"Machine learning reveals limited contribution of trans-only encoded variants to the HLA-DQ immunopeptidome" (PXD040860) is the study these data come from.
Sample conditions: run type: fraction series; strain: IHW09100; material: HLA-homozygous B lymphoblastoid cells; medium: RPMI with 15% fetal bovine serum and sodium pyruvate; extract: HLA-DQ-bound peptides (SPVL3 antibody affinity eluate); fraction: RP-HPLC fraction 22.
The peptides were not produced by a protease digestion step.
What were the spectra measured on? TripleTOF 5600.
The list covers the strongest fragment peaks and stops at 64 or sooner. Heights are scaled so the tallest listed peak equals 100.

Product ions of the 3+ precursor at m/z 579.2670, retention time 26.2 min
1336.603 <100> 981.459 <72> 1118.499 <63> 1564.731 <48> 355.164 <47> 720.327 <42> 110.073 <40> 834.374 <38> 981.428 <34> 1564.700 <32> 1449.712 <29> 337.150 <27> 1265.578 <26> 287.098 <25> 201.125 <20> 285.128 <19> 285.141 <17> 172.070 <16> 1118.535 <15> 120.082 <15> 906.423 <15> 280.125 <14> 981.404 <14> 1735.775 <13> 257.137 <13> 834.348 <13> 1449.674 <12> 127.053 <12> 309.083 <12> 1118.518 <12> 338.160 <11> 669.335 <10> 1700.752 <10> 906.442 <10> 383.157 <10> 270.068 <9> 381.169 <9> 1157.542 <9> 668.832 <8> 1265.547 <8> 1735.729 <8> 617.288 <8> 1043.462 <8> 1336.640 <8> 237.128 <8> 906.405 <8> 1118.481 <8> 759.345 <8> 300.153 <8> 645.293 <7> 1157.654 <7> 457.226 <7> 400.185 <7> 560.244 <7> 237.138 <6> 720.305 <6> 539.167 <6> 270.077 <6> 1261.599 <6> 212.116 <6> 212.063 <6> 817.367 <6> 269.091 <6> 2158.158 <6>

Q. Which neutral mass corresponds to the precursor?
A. 1734.779 Da, obtained as 3 × (m/z − 1.00728).

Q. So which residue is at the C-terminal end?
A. G, glycine.

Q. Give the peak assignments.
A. 720.327 -> y6; 834.374 -> y7; 981.428 -> y8; 1118.499 -> y9; 1265.578 -> y10; 1336.603 -> y11; 668.832 -> y11²⁺; 1449.674 -> y12; 1564.731 -> y13; 172.070 -> b2; 287.098 -> b3; 400.185 -> b4; 817.367 -> y7-NH3; 269.091 -> b3-H2O; 270.068 -> b3-NH3; 383.157 -> b4-NH3; 1735.775 -> precursor; 300.153 -> internal-DIA; 645.293 -> internal-PRFED; 110.073 -> imm(H); 120.082 -> imm(F); 669.335 -> y11²⁺ isotope

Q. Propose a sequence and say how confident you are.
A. GNDIAFHFNPRFEDG
Confidence: 99%

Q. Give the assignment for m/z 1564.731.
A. Peak m/z 1564.731 -> y13: the last 13 residues (DIAFHFNPRFEDG), charge 1+.

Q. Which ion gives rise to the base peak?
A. At m/z 1336.603 the ion is y11, which denotes the last 11 residues (AFHFNPRFEDG), charge 1+.